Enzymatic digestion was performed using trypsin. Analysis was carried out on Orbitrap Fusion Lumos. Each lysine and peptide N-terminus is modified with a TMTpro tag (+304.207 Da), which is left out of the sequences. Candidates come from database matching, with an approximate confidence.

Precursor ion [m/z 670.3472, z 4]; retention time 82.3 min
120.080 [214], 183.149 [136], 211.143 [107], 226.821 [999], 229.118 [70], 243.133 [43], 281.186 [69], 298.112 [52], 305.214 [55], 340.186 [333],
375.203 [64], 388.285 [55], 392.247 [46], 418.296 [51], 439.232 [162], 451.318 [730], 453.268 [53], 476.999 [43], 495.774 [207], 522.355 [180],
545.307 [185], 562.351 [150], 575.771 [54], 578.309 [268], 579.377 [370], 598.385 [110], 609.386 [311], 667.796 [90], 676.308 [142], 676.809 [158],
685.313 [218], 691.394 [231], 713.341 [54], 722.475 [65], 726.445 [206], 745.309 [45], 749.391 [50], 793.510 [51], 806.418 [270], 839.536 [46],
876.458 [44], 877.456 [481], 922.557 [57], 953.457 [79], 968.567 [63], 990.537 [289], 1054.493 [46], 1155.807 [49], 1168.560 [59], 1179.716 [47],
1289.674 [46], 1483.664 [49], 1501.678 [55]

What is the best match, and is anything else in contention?
1) SGEIDM[Oxidation]TNNSMPIELFQK - high, 99%

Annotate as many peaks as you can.
451.318	y1
579.377	y2
726.445	y3
839.536	y4
968.567	y5
392.247	b1
578.309	b3
691.394	b4
806.418	b5
953.457	b6
1054.493	b7
1168.560	b8
562.351	y2-NH3
340.186	internal-PIE
453.268	internal-PIEL
120.080	immonium F
305.214	intact tag

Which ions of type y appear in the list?
y1, y2, y3, y4 and y5.